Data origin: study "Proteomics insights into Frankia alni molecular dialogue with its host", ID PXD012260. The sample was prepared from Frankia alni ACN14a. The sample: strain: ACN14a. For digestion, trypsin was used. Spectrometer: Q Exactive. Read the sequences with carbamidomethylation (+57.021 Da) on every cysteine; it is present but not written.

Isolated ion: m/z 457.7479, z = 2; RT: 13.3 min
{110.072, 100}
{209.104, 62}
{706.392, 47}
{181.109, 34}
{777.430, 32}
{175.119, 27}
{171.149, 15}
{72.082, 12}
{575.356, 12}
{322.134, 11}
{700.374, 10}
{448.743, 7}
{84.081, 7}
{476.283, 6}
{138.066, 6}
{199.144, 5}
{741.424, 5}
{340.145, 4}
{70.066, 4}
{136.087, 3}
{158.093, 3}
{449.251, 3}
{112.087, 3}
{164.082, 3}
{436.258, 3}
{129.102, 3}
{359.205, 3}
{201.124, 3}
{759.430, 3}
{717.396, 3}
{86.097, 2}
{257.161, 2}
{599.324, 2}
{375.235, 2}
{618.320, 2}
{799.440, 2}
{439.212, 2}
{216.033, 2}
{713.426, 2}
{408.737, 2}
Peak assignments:
y1 +R 175.119
y3 +TV 375.235
y4 +T 476.283
y5 +V 575.356
y6 +M 706.392
y7 +A 777.430
b2 +HA 209.104
b3 +M 340.145
b4 +V 439.212
y1-NH3 158.093
y2-NH3 257.161
b3-H2O 322.134
a2 181.109
prec-H2O^2+ 448.743
internal VT 201.124
imm. V 72.082
imm. H 110.072
imm. R-NH3 112.087
Sequence: HAMVTTVR (confidence 99%)
Modifications: none
Precursor mass error: +1.0 ppm
Matched intensity: 81%
Bonds covered: 6 of 7
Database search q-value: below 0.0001
Residues whose order the peaks leave open: T6-V7